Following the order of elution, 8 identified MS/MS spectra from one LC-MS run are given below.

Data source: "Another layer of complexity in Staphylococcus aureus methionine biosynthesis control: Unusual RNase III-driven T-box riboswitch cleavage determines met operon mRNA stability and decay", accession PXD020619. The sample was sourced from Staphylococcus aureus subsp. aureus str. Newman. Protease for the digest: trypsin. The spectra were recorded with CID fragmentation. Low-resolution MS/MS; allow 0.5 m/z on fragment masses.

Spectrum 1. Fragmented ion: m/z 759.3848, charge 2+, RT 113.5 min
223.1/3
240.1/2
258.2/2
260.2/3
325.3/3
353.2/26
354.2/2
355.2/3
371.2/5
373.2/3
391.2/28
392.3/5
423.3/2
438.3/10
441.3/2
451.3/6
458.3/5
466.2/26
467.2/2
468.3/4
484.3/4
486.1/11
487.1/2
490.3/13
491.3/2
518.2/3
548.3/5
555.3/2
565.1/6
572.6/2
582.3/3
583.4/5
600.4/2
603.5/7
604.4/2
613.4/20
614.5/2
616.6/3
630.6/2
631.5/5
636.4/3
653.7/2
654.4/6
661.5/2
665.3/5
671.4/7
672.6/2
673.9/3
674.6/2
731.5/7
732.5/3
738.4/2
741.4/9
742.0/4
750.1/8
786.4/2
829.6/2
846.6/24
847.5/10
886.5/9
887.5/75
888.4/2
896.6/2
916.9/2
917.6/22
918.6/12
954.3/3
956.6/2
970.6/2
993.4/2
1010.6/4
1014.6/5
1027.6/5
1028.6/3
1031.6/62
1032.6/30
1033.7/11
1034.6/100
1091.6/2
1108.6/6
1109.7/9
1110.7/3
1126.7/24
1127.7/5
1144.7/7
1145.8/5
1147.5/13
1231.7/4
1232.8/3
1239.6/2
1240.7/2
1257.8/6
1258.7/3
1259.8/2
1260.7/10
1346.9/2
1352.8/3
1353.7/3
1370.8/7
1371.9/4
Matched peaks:
- 548.3: y4+
- 661.5: y5+ +I
- 887.5: y7+ +PE
- 1034.6: y8+ +F
- 1147.5: y9+ +I
- 1260.7: y10+ +L
- 258.2: b2+ +EQ
- 371.2: b3+ +L
- 484.3: b4+ +I
- 631.5: b5+ +F
- 970.6: b8+ +PEI
- 1370.8: y11-H2O+
- 240.1: b2-H2O+
- 353.2: b3-H2O+
- 466.2: b4-H2O+
- 613.4: b5-H2O+
- 1231.7: b10-NH3+
- 603.5: a5+
- 750.1: p-H2O++
- 888.4: y7+ M+1
- 1232.8: b10-NH3+ M+1
Candidate: EQLIFPEIDYDK(+8.01)
Estimated confidence: confident, 99%
Mods: a heavy SILAC label on K12
Explained intensity: 40%
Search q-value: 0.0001
Order not shown by the fragments: E1-Q2, P6-E7, D9-K12

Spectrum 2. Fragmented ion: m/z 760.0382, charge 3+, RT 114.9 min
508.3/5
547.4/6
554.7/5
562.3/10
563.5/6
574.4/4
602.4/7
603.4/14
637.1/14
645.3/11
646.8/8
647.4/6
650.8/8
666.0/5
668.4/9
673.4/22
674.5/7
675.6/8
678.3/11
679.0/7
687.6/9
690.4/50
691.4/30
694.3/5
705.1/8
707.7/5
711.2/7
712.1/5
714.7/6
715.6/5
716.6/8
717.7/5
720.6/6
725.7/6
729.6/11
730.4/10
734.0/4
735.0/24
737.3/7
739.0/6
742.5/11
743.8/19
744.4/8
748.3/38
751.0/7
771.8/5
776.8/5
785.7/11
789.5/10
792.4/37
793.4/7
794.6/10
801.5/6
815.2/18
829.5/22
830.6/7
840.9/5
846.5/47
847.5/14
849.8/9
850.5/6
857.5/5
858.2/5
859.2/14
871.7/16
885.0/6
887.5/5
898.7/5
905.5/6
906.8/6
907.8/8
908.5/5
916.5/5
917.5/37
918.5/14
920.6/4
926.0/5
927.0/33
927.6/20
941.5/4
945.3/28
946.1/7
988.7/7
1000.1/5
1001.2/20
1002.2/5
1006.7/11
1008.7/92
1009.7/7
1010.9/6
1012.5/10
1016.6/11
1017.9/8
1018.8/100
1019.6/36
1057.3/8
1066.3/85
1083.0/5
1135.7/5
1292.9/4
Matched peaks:
- 562.3: y4+
- 792.4: y6+ +TE
- 905.5: y7+ +L
- 1006.7: y8+ +T
- 1135.7: y9+ +E
- 547.4: b4+
- 637.1: b11++
- 687.6: b12++ +T
- 743.8: b13++ +L
- 794.6: b14++ +T
- 859.2: b15++ +E
- 927.0: b16++ +K(+8.01)
- 1008.7: b17++ +Y
- 673.4: y5-H2O+
- 1012.5: b9-H2O+
- 735.0: b13-H2O++
- 785.7: b14-H2O++
- 1066.3: b18++ or y18++
- 674.5: y5-H2O+ M+1
- 793.4: y6+ M+1
Candidate: FYHVPDGITIETLTEK(+8.01)YDE
Estimated confidence: confident, 99%
Mods: a heavy SILAC label on K16
Explained intensity: 32%
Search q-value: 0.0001
Order not shown by the fragments: F1-V4, P5-I10, D18-E19

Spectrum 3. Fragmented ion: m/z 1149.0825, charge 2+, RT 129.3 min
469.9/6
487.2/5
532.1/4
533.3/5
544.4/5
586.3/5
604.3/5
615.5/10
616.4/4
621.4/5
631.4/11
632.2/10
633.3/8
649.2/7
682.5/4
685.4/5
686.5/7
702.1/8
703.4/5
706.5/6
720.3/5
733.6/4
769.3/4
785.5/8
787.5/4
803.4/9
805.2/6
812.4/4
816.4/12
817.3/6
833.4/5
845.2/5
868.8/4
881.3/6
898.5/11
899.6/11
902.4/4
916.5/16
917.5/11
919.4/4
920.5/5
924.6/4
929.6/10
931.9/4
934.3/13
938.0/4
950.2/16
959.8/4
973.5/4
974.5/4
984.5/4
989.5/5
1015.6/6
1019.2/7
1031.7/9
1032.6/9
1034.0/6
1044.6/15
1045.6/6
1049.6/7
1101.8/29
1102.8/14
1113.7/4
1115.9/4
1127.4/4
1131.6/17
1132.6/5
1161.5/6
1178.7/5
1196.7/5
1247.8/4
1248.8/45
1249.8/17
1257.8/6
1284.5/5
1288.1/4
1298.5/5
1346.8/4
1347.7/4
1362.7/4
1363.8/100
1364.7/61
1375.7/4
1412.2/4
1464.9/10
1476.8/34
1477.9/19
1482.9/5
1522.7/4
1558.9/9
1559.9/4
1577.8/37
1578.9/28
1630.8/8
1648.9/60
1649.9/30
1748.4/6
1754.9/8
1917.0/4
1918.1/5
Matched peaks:
- 544.4: y4+
- 615.5: y5+ +A
- 816.4: y7+ +NS
- 929.6: y8+ +I
- 1044.6: y9+ +D
- 1101.8: y10+ +G
- 1248.8: y11+ +F
- 1363.8: y12+ +D
- 682.5: y12++
- 1476.8: y13+ +L
- 1577.8: y14+ +T
- 1648.9: y15+ +A
- 649.2: b6+
- 720.3: b7+ +A
- 934.3: b9+ +TL
- 1049.6: b10+ +D
- 1196.7: b11+ +F
- 1917.0: b18+
- 1346.8: y12-NH3+
- 533.3: b5-NH3+
- 631.4: b6-H2O+
- 703.4: b7-NH3+
- 803.4: b8-H2O+
- 916.5: b9-H2O+
- 1464.9: b14-NH3+
- 621.4: a6+
- 616.4: y5+ M+1
- 817.3: y7+ M+1
- 1045.6: y9+ M+1
- 1102.8: y10+ M+1
- 1249.8: y11+ M+1
- 1347.7: y12-NH3+ M+1
- 1364.7: y12+ M+1
- 1477.9: y13+ M+1
- 1578.9: y14+ M+1
- 1649.9: y15+ M+1
- 1918.1: b18+ M+1
Candidate: SFSNNVATLDFGDINSAYIIK(+8.01)
Estimated confidence: confident, 99%
Mods: a heavy SILAC label on K21
Explained intensity: 64%
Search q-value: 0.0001
Order not shown by the fragments: S1-V6, N15-S16, I19-K21

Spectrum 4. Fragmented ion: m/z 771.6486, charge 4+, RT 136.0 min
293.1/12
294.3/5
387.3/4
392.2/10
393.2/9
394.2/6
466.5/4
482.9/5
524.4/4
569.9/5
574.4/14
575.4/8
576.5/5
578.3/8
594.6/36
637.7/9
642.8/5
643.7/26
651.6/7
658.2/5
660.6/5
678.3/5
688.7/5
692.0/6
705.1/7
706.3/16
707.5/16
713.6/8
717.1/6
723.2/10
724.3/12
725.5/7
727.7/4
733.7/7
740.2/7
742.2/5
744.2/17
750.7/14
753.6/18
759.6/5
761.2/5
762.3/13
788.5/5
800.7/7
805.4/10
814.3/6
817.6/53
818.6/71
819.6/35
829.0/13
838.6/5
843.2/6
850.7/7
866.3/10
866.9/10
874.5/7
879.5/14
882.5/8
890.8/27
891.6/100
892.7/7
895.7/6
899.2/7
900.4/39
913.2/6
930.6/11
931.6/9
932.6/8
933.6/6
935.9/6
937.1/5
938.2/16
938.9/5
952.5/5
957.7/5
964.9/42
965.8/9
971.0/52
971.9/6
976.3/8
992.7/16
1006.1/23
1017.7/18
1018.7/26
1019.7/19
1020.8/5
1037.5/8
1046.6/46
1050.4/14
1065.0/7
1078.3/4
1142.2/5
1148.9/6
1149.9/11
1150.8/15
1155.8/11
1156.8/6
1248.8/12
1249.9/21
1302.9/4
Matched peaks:
- 387.3: y3+ +TMK(+8.01)
- 843.2: y14++
- 891.6: y15++ +P
- 964.9: y16++ +F
- 1046.6: y17++ +Y
- 879.5: b8+
- 992.7: b9+ +I
- 1155.8: b10+ +Y
- 1302.9: b11+ +F
- 1156.8: b10+ M+1
Candidate: TALLK(+8.01)DNDIYFPEELK(+8.01)SAEDQLFTMK(+8.01)
Estimated confidence: confident, 99%
Mods: a heavy SILAC label on K5, a heavy SILAC label on K16 and a heavy SILAC label on K26
Explained intensity: 19%
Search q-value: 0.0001
Order not shown by the fragments: T1-D8, E13-F23, T24-K26

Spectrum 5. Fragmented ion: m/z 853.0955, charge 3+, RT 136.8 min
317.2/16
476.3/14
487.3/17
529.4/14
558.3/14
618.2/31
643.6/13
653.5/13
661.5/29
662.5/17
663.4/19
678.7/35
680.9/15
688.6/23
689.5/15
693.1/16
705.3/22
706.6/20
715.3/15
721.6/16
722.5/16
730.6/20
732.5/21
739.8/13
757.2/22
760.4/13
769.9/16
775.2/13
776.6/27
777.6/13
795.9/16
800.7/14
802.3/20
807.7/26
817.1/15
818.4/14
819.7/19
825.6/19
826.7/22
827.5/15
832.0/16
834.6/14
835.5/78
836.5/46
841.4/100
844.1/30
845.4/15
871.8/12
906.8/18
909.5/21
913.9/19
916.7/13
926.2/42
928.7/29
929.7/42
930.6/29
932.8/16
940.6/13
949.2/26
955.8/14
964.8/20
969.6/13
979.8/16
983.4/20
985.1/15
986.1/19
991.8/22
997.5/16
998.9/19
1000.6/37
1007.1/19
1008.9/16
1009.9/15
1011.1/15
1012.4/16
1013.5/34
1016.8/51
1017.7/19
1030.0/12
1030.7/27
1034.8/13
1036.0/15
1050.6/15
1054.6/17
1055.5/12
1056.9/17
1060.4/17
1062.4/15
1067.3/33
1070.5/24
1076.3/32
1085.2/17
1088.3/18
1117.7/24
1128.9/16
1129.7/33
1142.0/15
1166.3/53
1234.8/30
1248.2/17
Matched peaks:
- 732.5: y6+
- 845.4: y7+ +I
- 1234.8: y10+ +PEY
- 775.2: y13++ +LNS
- 1056.9: y18++
- 1085.2: y19++ +G
- 1142.0: y20++ +I
- 835.5: b7+
- 949.2: b17++
- 661.5: y5+ or y11++
- 818.4: y14++ or b7-NH3+
- 836.5: b7+ M+1
Candidate: QFIGEFISSLNSPEYIANQYTK(+8.01)
Estimated confidence: confident, 99%
Mods: a heavy SILAC label on K22
Explained intensity: 15%
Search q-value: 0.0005
Order not shown by the fragments: Q1-F2, E5-I7, L10-S12, P13-Y15, N18-K22

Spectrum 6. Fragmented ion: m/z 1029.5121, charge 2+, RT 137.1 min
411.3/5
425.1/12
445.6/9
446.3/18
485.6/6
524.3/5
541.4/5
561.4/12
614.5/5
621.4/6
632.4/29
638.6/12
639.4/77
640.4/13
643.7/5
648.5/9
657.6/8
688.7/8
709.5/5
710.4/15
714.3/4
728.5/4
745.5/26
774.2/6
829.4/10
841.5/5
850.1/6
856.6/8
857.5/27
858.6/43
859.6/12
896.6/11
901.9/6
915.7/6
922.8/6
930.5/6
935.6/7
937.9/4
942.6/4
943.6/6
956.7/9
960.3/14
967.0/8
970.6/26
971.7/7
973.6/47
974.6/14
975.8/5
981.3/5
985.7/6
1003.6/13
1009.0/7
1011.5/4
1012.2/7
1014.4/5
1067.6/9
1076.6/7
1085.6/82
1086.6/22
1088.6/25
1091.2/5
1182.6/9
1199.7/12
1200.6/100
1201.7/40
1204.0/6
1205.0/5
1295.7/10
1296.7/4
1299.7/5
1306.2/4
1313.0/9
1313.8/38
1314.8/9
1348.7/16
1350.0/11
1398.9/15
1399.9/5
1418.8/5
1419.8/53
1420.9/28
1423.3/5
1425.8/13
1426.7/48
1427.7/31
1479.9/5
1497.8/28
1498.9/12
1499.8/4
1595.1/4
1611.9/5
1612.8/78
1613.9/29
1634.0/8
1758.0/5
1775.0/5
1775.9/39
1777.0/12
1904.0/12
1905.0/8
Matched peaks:
- 446.3: y3+ +YQK(+8.01)
- 561.4: y4+ +D
- 632.4: y5+ +A
- 745.5: y6+ +I
- 858.6: y7+ +I
- 973.6: y8+ +D
- 1088.6: y9+ +D
- 1201.7: y10+ +L
- 1348.7: y11+ +F
- 1419.8: y12+ +A
- 1634.0: y14+ +VD
- 425.1: b3+ +R(+10.01)EE
- 524.3: b4+ +V
- 639.4: b5+ +D
- 710.4: b6+ +A
- 857.5: b7+ +F
- 970.6: b8+ +L
- 1085.6: b9+ +D
- 1200.6: b10+ +D
- 1313.8: b11+ +I
- 1426.7: b12+ +I
- 1497.8: b13+ +A
- 1612.8: b14+ +D
- 1775.9: b15+ +Y
- 1904.0: b16+ +Q
- 841.5: y7-NH3+
- 621.4: b5-H2O+
- 1067.6: b9-H2O+
- 1182.6: b10-H2O+
- 1295.7: b11-H2O+
- 829.4: a7+
- 942.6: a8+
- 640.4: b5+ M+1
- 859.6: y7+ M+1
- 971.7: b8+ M+1
- 974.6: y8+ M+1
- 1086.6: b9+ M+1
- 1314.8: b11+ M+1
- 1420.9: y12+ M+1
- 1427.7: b12+ M+1
- 1498.9: b13+ M+1
- 1613.9: b14+ M+1
- 1777.0: b15+ M+1
- 1905.0: b16+ M+1
Candidate: R(+10.01)EEVDAFLDDIIADYQK(+8.01)
Estimated confidence: confident, 99%
Mods: a heavy SILAC label on R1 and a heavy SILAC label on K17
Explained intensity: 75%
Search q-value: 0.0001
Order not shown by the fragments: R1-E3

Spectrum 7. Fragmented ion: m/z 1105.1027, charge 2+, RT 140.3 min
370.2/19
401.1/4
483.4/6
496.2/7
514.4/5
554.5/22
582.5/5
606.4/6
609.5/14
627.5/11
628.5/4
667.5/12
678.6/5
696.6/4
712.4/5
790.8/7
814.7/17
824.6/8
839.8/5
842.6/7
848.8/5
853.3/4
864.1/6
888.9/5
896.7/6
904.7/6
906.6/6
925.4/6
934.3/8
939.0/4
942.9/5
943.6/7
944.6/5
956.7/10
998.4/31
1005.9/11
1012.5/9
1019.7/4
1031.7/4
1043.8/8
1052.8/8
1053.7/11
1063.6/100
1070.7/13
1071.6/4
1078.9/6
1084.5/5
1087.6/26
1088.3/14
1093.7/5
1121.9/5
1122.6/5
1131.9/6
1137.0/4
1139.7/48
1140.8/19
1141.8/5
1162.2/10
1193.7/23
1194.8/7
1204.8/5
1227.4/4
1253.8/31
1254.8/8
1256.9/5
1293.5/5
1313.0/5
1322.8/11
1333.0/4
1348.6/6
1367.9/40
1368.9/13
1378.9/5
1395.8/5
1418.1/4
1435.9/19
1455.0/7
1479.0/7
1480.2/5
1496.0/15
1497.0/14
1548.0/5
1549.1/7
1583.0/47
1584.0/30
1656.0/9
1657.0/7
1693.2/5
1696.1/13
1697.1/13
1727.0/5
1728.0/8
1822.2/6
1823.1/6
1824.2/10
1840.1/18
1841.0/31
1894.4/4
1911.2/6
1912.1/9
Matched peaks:
- 370.2: y4+
- 483.4: y5+ +I
- 554.5: y6+ +A
- 667.5: y7+ +I
- 814.7: y8+ +F
- 943.6: y9+ +E
- 1139.7: y11+ +PV
- 1253.8: y12+ +N
- 1367.9: y13+ +N
- 1496.0: y14+ +Q
- 1583.0: y15+ +S
- 1696.1: y16+ +L
- 848.8: y16++
- 998.4: y19++ +EGL
- 514.4: b5+
- 627.5: b6+ +L
- 842.6: b8+ +SQ
- 956.7: b9+ +N
- 1070.7: b10+ +N
- 1395.8: b13+ +PVE
- 1656.0: b15+ +FI
- 1727.0: b16+ +A
- 1840.1: b17+ +I
- 1911.2: b18+ +A
- 1121.9: y11-H2O+
- 1479.0: y14-NH3+
- 609.5: b6-H2O+
- 696.6: b7-H2O+
- 824.6: b8-H2O+
- 1052.8: b10-H2O+
- 1053.7: b10-NH3+
- 1378.9: b13-NH3+
- 1822.2: b17-H2O+
- 628.5: b6+ M+1
- 944.6: y9+ M+1
- 1071.6: b10+ M+1
- 1140.8: y11+ M+1
- 1254.8: y12+ M+1
- 1368.9: y13+ M+1
- 1480.2: y14-NH3+ M+1
- 1497.0: y14+ M+1
- 1584.0: y15+ M+1
- 1657.0: b15+ M+1
- 1697.1: y16+ M+1
- 1912.1: b18+ M+1
Candidate: TIEGLLSQNNPVEFIAIASGK(+8.01)
Estimated confidence: confident, 99%
Mods: a heavy SILAC label on K21
Explained intensity: 54%
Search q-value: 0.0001
Order not shown by the fragments: T1-I2, E3-L5, P11-V12, S19-K21

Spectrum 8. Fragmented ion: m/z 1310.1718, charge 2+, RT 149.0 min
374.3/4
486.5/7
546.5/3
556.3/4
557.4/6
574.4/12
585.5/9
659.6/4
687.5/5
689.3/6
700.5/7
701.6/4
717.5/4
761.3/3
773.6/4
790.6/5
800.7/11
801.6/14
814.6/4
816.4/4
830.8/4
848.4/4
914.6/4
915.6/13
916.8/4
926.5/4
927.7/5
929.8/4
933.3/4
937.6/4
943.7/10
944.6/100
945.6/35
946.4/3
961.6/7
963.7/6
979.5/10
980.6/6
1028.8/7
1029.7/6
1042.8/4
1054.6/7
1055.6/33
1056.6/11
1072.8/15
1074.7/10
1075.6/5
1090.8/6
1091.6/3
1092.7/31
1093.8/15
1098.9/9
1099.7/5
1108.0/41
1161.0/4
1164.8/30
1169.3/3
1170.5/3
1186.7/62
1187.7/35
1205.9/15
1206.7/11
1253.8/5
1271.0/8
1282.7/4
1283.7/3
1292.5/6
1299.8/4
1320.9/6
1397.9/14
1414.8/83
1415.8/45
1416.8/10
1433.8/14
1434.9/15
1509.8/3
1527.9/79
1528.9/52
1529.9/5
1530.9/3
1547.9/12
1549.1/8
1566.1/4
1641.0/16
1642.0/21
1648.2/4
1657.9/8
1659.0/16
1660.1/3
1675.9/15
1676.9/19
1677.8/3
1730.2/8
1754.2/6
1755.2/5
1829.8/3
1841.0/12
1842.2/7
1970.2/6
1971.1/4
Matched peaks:
- 486.5: y4+
- 585.5: y5+ +V
- 700.5: y6+ +D
- 944.6: y8+ +PF
- 1072.8: y9+ +Q
- 1186.7: y10+ +N
- 1299.8: y11+ +L
- 1414.8: y12+ +D
- 1527.9: y13+ +L
- 1641.0: y14+ +I
- 1754.2: y15+ +L
- 1841.0: y16+ +S
- 1970.2: y17+ +E
- 1108.0: y19++ +PF
- 979.5: b8+
- 1092.7: b9+ +I
- 1205.9: b10+ +L
- 1320.9: b11+ +D
- 1433.8: b12+ +L
- 1547.9: b13+ +N
- 1675.9: b14+ +Q
- 926.5: y8-H2O+
- 1054.6: y9-H2O+
- 1055.6: y9-NH3+
- 1282.7: y11-NH3+
- 1098.9: y19-H2O++
- 848.4: b7-H2O+
- 961.6: b8-H2O+
- 1074.7: b9-H2O+
- 1657.9: b14-H2O+
- 1659.0: b14-NH3+
- 701.6: y6+ M+1
- 945.6: y8+ M+1
- 980.6: b8+ M+1
- 1056.6: y9-NH3+ M+1
- 1093.8: b9+ M+1
- 1187.7: y10+ M+1
- 1283.7: y11-NH3+ M+1
- 1415.8: y12+ M+1
- 1434.9: b12+ M+1
- 1528.9: y13+ M+1
- 1549.1: b13+ M+1
- 1660.1: b14-NH3+ M+1
- 1676.9: b14+ M+1
- 1971.1: y17+ M+1
Candidate: EYLPFESLILDLNQPFDVTETK(+8.01)
Estimated confidence: confident, 99%
Mods: a heavy SILAC label on K22
Explained intensity: 72%
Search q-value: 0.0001
Order not shown by the fragments: E1-L3, P4-F5, P15-F16, T19-K22